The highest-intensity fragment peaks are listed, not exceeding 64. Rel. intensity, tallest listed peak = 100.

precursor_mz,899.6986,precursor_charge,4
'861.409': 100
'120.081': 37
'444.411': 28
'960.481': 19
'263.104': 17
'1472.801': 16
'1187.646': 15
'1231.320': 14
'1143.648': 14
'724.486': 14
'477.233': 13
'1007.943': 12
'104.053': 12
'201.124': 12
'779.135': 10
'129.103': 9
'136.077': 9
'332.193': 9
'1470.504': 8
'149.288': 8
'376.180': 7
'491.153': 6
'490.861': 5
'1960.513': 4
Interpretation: FDLTPPALFTGDNMSISSSDIEALIVPMETAQGK
Match probability: 60%
Runners-up: none found
Assignments: M immonium (104.053), F immonium (120.081), y1-H2O (129.103), internal SI (201.124), b2 (263.104), y3 (332.193), b3 (376.180), b4 (477.233), y8 (861.409), y9 (960.481)

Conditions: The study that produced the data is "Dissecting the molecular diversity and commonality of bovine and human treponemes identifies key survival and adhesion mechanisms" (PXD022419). Recorded for this sample: material: cell pellet. Proteins were cut into peptides with trypsin. For these measurements the instrument was Q Exactive.